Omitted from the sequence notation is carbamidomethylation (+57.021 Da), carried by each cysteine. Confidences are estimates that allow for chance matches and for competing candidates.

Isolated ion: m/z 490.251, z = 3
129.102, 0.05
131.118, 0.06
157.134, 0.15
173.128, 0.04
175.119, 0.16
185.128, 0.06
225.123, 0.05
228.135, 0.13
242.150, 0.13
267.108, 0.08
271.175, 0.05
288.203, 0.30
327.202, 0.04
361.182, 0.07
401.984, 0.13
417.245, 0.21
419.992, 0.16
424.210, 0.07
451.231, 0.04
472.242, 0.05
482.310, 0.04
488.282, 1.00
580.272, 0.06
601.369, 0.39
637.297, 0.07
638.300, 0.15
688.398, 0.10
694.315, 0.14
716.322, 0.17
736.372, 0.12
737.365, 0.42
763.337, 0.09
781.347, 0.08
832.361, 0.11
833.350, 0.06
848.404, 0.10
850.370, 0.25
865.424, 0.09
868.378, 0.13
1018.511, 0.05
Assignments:
y1	175.119
y2	288.203
y3	417.245
y4	488.282
y5	601.369
y6	688.398
y9	1018.511
b2	185.128
b4	451.231
b5	580.272
b6	694.315
b7	781.347
b8	868.378
y2-17	271.175
b7-18	763.337
b8-18	850.370
a2	157.134
internal EH	267.108
Candidate: ALEHENSSLAELR
P(correct): 99%
Modifications: none
Chemical formula: C61H101N19O23
Intensity explained: 59%
Bond coverage: 10 of 12
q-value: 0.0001
Species: Trichoplusia ni
Observed mass: 1467.731 Da
Residues whose order the peaks leave open: A1-L2, E3-H4

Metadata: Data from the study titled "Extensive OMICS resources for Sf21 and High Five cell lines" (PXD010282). Organisms in this study: Spodoptera frugiperda and Trichoplusia ni. The sample: strain: High Five; material: cells; extract: tryptic peptides, high pH reversed-phase prefractionated; method: MaxQuant Andromeda peak list, HCD FTMS. The sample was digested using trypsin. Where isotope peaks gave a fragment's charge, it was converted to its singly charged m/z.